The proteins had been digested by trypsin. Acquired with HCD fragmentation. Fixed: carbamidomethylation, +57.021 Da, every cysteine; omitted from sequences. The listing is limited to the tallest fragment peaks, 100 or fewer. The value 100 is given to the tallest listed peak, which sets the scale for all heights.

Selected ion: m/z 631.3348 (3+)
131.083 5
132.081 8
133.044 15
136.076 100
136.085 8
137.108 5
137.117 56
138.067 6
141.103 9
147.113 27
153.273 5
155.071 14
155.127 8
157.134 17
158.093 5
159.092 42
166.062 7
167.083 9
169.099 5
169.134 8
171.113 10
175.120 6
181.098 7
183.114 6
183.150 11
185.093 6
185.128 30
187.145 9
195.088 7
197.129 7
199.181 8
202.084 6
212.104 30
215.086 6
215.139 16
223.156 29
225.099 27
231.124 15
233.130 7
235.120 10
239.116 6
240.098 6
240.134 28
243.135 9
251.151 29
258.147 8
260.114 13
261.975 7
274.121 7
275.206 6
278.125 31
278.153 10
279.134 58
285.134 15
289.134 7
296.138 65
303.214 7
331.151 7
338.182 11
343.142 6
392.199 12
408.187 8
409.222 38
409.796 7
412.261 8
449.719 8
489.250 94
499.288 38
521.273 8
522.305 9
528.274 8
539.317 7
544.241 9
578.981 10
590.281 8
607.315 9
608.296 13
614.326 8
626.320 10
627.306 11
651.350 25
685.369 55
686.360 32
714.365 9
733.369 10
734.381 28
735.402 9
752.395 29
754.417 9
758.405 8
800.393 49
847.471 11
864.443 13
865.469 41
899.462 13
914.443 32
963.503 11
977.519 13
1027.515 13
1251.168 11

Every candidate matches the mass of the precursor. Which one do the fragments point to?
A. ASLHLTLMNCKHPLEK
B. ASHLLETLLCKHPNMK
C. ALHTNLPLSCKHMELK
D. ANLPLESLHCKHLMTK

Result: B, ASHLLETLLCKHPNMK. Count the b and y ions that match: 4 for A, 14 for B, 3 for C and 1 for D.

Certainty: 0.99
Annotated peaks:
a2 131.083
Imm-C(cam) 133.044
y1 147.113
b3-H2O 278.125
y2 278.153
b3 296.138
internal SHL 338.182
internal PNM 343.142
y3 392.199
b4 409.222
y4 489.250
b5 522.305
y5 626.320
b6 651.350
b7-H2O 734.381
b7 752.395
y6 754.417
b8-H2O 847.471
b15-H2O++ 864.443
b8 865.469
y7 914.443
y8 1027.515